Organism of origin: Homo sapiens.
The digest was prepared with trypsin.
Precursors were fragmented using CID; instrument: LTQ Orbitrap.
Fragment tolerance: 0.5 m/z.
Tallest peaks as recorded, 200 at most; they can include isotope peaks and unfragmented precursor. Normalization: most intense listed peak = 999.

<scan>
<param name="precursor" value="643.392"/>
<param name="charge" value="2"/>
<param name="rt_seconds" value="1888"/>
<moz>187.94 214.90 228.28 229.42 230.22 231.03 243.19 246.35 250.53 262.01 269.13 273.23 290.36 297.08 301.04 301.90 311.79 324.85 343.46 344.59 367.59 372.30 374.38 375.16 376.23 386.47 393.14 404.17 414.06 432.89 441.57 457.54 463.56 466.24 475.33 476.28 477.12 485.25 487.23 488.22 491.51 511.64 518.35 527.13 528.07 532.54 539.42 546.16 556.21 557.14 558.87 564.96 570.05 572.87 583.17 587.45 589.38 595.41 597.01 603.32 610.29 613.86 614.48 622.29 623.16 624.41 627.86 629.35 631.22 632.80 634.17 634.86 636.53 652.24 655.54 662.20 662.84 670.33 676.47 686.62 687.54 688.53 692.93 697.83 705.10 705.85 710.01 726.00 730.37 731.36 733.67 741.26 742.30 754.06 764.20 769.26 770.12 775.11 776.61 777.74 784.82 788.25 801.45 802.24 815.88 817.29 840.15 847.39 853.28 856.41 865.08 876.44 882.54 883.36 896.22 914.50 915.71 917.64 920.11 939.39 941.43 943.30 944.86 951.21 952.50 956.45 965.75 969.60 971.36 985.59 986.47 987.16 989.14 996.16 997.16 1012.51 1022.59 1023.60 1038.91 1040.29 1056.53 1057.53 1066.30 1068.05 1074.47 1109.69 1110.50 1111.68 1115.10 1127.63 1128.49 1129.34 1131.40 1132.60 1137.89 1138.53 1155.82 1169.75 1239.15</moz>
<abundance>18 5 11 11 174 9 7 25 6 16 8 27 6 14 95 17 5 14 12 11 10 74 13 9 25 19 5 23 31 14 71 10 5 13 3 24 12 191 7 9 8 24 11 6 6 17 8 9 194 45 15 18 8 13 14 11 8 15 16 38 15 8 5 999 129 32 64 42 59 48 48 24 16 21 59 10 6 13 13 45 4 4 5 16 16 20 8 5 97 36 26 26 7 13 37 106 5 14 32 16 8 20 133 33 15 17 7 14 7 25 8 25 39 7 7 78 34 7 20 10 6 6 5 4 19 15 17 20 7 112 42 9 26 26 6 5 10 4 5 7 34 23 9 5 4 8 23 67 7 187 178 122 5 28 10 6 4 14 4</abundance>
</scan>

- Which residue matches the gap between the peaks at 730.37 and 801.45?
  The step is 71.08; alanine (A) has residue mass 71.04 and matches it.

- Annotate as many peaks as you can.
  404.17 = y4; 631.22 = y6 +NI; 730.37 = y7 +V; 801.45 = y8 +A; 914.50 = y9 +L; 985.59 = y10 +A; 301.04 = b1 +(tmt)-A; 372.30 = b2 +A; 485.25 = b3 +L; 556.21 = b4 +A; 655.54 = b5 +V; 769.26 = b6 +N; 882.54 = b7 +I; 969.60 = b8 +S; 1111.68 = b10 +AA; 273.23 = a1; 557.14 = b4 13C; 731.36 = y7 13C; 770.12 = b6 13C; 883.36 = b7 13C; 986.47 = y10 13C

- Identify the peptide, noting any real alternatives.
  (tmt)-AALAVNISAAR
Conf.: firm, 99%

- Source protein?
  T-complex protein 1 subunit zeta (CCT6A, P40227), residues 18 to 28.